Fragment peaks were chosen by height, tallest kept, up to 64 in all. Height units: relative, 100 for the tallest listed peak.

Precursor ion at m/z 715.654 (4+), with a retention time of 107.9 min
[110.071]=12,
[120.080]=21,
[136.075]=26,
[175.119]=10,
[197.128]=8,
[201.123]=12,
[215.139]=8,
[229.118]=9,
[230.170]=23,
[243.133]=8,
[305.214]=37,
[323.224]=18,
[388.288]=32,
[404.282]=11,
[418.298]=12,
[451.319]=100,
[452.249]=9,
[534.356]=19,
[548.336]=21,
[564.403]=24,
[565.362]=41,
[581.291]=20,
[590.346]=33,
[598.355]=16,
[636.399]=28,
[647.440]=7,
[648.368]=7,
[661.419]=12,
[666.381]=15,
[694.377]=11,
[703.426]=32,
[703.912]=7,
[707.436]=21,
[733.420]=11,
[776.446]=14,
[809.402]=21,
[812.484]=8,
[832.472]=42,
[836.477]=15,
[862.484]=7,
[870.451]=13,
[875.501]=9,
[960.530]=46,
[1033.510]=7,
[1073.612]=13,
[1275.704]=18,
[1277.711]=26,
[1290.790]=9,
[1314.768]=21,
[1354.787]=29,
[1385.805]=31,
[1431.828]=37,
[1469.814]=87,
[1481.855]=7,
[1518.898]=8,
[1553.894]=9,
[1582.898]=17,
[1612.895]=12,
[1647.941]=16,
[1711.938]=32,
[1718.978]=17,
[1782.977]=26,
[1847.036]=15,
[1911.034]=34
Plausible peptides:
  [TMTpro]-M[Oxidation]EIDLK[TMTpro]DLEAQIEAANK[TMTpro] 0.99
Modified residues: a TMTpro tag on the N-terminus, oxidation on M1, a TMTpro tag on K6 and a TMTpro tag on K17; Chemical formula: C106[13C]21H214N24[15N]6O40S; Intensity explained: 54%; Bonds covered: 15 of 16; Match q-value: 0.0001
Assignments: 201.123 (internal-ID-CO) | 215.139 (internal-EI-CO) | 229.118 (internal-ID) | 243.133 (internal-EI) | 305.214 (whole tag) | 451.319 (y1) | 452.249 (b1) | 548.336 (y2-NH3) | 565.362 (y2) | 581.291 (b2) | 636.399 (y3) | 661.419 (internal-DLK[TMTpro]) | 666.381 (a3) | 694.377 (b3) | 707.436 (y4) | 776.446 (internal-DLK[TMTpro]D) | 809.402 (b4) | 836.477 (y5) | 1277.711 (y9) | 1290.790 (b6-CH4SO) | 1354.787 (b6) | 1469.814 (b7) | 1518.898 (b8-CH4SO) | 1582.898 (b8) | 1647.941 (b9-CH4SO) | 1711.938 (b9) | 1718.978 (b10-CH4SO) | 1782.977 (b10) | 1847.036 (b11-CH4SO) | 1911.034 (b11)

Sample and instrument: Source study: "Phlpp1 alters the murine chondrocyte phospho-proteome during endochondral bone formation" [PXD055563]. The sample originates from Mus musculus. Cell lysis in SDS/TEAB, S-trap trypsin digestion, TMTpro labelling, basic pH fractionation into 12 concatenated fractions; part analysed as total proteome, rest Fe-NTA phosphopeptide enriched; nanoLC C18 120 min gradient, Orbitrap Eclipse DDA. Sample conditions: material: chondrocytes; extract: total protein (unenriched); fraction: 12. Proteolysis: trypsin.